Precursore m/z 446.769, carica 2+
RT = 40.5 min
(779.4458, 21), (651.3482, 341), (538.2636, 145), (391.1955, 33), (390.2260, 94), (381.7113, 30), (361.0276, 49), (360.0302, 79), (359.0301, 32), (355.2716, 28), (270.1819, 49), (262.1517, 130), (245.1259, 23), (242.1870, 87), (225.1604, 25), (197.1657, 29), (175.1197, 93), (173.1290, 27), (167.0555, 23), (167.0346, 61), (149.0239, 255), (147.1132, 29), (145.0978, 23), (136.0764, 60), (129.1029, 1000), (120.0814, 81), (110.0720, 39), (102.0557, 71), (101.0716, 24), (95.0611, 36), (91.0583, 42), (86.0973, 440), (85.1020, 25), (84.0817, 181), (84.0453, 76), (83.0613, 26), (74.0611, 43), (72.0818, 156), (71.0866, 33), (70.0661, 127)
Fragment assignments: [(175.1197, "y1"), (262.1517, "y2"), (391.1955, "y3"), (538.2636, "y4"), (651.3482, "y5"), (779.4458, "y6"), (390.2260, "y6^2"), (242.1870, "b2"), (355.2716, "b3"), (245.1259, "y2-NH3"), (381.7113, "y6-NH3^2"), (225.1604, "b2-NH3"), (84.0453, "immonium E-H2O"), (84.0817, "immonium K-NH3"), (86.0973, "immonium L/I"), (102.0557, "immonium E"), (120.0814, "immonium F")]
Best match: LKLFESR
Confidence in the match: high, 99%
PTMs: none | Elemental formula: C41H69N11O11 | Matched intensity: 46% | Bonds covered: 6 of 6 | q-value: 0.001 | Order not fixed by the main ion series: none

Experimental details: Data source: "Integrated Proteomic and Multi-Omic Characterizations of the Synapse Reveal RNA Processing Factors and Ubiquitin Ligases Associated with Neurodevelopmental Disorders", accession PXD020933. The study covers Homo sapiens and Mus musculus. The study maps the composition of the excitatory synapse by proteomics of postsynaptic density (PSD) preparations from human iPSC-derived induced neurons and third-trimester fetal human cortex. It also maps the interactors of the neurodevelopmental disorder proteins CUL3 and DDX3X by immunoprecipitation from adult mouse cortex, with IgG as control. Conditions of this sample: material: cortex; genotype: wild type; treatment: immunoprecipitation with anti-CUL3; time: adult; extract: immunoprecipitate. The protease here was trypsin. Acquisition: HCD on Q Exactive.